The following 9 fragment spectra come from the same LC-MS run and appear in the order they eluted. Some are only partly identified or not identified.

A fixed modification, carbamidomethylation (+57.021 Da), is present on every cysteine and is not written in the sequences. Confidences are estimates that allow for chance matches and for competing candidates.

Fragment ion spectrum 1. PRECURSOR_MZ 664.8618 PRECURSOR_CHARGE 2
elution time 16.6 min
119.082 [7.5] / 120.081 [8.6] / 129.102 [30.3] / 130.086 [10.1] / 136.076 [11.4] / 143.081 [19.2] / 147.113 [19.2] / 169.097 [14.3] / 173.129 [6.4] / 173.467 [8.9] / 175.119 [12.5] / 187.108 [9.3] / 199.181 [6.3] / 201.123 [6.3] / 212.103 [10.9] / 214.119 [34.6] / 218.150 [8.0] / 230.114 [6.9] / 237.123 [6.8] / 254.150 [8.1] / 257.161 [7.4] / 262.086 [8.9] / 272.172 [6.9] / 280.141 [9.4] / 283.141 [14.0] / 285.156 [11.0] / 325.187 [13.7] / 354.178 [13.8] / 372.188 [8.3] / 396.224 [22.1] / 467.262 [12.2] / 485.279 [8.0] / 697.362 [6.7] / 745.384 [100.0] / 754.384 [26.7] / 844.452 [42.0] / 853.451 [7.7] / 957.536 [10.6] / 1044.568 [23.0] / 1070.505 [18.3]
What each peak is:
745.384,y8
844.452,y9
214.119,b3
129.102,y1-H2O
1044.568,y11
143.081,b2
147.113,y1
354.178,b5-H2O
467.262,b6-H2O
285.156,b4
212.103,internal PN
957.536,y10
130.086,y1-NH3
372.188,b5
218.150,y2
257.161,a4
230.114,internal AAS
201.123,y2-NH3
Best candidate: AAAASIVPNSTGAAK [near certain]
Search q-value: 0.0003

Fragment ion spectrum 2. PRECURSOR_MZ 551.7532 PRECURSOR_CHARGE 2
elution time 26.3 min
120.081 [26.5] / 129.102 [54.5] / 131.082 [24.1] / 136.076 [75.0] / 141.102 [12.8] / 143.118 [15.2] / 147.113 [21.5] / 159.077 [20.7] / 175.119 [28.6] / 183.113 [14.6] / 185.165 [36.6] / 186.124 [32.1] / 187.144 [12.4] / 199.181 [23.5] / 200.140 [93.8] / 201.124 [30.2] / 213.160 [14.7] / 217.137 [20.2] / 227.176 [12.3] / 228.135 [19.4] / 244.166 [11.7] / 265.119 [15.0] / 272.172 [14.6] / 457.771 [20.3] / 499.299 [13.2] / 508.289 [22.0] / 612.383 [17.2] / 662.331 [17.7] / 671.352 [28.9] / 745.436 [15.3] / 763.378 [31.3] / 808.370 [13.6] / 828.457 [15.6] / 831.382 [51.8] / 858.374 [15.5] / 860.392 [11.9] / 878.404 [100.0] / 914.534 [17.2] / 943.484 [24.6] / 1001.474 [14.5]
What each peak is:
136.076,imm Y
175.119,y1
217.137,a2
858.374,y7
Best candidate: MLNAYDYGR [very likely]
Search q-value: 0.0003

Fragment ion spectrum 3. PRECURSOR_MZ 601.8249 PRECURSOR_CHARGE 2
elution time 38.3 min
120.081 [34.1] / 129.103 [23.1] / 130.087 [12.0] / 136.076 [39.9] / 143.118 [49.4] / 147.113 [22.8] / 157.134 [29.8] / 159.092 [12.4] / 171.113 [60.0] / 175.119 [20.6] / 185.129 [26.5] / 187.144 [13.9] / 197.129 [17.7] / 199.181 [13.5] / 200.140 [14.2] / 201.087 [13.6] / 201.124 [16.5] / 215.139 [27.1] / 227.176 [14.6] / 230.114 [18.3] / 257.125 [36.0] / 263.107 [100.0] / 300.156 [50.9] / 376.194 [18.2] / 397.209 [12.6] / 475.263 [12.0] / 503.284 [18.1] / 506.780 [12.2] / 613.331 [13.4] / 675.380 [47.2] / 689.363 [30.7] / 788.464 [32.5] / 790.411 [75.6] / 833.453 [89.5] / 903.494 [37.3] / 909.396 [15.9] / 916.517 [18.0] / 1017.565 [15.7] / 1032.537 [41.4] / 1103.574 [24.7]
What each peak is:
790.411,y6
171.113,b2
300.156,b3
143.118,a2
1032.537,y8
903.494,y7
689.363,y5
1103.574,y9
129.103,y1-H2O
147.113,y1
503.284,y4
159.092,imm W
130.087,y1-NH3
Best candidate: VAEITWEQVK [near certain]
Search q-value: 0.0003

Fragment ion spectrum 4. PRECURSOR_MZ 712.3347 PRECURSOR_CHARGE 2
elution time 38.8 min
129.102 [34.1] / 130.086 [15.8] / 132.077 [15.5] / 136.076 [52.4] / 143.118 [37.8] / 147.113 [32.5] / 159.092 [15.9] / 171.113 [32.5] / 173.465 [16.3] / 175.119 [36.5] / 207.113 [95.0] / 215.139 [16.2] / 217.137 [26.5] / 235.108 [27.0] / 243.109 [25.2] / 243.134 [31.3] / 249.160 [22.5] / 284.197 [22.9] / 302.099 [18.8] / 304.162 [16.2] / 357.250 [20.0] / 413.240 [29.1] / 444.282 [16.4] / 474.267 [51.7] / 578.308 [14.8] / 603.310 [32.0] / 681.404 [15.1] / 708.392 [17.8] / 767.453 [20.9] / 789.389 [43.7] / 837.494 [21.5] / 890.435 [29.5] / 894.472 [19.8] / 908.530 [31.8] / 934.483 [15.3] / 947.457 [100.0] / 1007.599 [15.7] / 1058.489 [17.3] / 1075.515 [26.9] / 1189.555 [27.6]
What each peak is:
947.457,y8
207.113,a2
474.267,y4
789.389,y6
143.118,internal GI-CO
175.119,y1
171.113,internal GI
603.310,y5
243.134,internal IE
890.435,y7
1189.555,y10
235.108,b2
1075.515,y9
243.109,internal NQ
1058.489,y9-NH3
215.139,internal IE-CO
304.162,y2
159.092,imm W
Best candidate: SFNQGTWEGIER [near certain]
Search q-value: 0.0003

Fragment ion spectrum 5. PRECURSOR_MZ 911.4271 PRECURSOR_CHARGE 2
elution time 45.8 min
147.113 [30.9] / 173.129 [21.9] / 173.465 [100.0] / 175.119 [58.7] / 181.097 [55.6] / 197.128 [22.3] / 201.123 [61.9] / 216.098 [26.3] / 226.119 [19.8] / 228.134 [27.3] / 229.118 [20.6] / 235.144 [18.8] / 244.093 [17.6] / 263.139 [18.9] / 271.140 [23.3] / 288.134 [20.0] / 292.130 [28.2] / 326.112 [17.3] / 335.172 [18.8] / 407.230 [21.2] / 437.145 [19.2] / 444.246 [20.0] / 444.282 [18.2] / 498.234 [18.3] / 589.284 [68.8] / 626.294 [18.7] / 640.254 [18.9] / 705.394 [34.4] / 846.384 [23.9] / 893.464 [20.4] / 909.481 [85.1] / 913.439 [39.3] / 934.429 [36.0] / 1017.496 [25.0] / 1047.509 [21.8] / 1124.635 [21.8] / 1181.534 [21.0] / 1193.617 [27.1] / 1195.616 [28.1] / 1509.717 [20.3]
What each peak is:
589.284,y5
147.113,y1
846.384,y8
271.140,b3
1047.509,b11
1181.534,y11
Best candidate: NGVGEALTAYAADPTDEK [very likely]
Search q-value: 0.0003

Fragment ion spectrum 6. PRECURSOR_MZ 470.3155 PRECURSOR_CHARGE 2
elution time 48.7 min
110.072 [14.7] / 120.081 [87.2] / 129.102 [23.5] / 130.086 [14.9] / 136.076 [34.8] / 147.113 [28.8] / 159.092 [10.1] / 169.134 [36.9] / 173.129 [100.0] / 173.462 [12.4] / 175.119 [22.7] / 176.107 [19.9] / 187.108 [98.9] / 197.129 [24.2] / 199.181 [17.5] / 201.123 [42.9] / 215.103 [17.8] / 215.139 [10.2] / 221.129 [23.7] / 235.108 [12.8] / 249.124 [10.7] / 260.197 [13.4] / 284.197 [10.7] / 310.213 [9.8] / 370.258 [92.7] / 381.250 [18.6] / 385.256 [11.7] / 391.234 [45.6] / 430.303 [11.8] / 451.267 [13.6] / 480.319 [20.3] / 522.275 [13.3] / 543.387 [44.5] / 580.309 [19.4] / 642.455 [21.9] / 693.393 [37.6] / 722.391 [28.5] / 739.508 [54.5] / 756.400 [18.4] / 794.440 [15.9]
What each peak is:
173.129,a2
370.258,y7 2+
739.508,y7
543.387,y5
201.123,b2
147.113,y1
129.102,y1-H2O
642.455,y6
480.319,internal PVLAV
381.250,internal PVLA
130.086,y1-NH3
260.197,y2
430.303,y4
284.197,internal VLA
310.213,internal PVL
Best candidate: LSPVLAVLK [near certain]
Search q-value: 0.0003

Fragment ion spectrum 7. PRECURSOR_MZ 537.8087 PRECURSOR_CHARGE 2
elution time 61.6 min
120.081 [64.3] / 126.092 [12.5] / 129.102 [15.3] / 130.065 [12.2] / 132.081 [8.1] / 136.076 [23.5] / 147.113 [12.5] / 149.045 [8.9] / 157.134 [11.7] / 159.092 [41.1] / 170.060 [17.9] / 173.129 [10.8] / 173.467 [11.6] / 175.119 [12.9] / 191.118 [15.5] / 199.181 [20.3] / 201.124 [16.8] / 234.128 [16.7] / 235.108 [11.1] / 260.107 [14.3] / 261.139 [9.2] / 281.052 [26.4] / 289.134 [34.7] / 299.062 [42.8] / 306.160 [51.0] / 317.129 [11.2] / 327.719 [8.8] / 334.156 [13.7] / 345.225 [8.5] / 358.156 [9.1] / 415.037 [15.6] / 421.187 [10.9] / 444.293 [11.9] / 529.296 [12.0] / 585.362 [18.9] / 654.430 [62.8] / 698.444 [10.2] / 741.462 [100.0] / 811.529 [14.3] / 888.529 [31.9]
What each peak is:
741.462,y7
120.081,imm F
654.430,y6
306.160,a2
159.092,imm W
888.529,y8
334.156,b2
175.119,y1
529.296,precursor-NH3 2+
444.293,y4
235.108,internal FS
421.187,b3
327.719,y6 2+
345.225,y3
Best candidate: WFSPIVGLR [near certain]
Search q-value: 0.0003

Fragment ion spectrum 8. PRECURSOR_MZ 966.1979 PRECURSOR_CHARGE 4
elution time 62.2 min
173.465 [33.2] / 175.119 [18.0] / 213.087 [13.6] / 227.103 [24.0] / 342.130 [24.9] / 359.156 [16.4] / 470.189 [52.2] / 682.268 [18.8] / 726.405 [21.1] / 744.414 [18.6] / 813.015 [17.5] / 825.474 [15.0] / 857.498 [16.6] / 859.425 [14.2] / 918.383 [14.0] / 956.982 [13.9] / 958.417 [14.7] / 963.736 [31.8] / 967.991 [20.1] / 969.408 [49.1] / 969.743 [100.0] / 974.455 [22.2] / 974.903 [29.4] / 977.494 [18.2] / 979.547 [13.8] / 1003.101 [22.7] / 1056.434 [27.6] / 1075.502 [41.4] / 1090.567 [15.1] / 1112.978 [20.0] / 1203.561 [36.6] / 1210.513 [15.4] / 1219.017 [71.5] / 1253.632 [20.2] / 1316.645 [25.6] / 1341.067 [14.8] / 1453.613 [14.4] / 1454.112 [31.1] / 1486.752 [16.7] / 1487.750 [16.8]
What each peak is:
969.743,y26 3+ 13C
1219.017,y22 2+
470.189,internal PEDQ
969.408,y26 3+
1454.112,y26 2+ 13C
974.903,y18 2+
1056.434,y19 2+
342.130,internal PED
726.405,b7-H2O
1112.978,y20 2+
682.268,internal PEDQPD
744.414,b7
813.015,y22 3+
857.498,b8
1210.513,y22-NH3 2+
1453.613,y26 2+
Best candidate: LSTLESILVPEDQPDLYNANCGGAEEGGHQGYYHK [toss-up]

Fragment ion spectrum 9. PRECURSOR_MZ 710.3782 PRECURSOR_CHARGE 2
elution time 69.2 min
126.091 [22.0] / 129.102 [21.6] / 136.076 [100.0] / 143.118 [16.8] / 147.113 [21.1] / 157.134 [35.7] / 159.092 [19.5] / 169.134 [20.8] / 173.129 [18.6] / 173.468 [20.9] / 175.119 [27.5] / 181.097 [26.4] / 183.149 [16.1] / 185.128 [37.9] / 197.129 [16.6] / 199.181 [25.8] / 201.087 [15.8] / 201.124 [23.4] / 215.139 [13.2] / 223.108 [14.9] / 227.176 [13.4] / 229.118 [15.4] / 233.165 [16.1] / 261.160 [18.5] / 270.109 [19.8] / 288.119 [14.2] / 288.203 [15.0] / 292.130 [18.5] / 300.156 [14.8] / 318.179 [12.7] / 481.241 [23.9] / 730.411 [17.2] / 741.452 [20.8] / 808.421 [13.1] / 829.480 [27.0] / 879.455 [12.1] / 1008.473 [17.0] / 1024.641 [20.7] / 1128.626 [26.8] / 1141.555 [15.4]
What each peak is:
136.076,imm Y
175.119,y1
829.480,y7
1128.626,y10
292.130,b2
730.411,y6
288.203,y2
300.156,internal DAL
Best candidate: YQDALVELAELR [very likely]
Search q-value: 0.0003

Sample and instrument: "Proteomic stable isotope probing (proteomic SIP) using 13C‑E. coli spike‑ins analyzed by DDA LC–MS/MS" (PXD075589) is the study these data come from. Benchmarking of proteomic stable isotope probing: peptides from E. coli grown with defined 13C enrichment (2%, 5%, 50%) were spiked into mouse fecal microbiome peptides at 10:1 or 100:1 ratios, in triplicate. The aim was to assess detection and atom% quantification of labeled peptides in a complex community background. Experimental condition: organism: mouse gut microbiome with Escherichia coli spike-in; material: feces peptides spiked with E. coli peptides; treatment: 13C-labeled E. coli peptide spike-in; dose: 2 atom% 13C. Enzyme used for proteolysis: trypsin. Fragmentation was carried out by HCD, with Orbitrap Fusion as the instrument.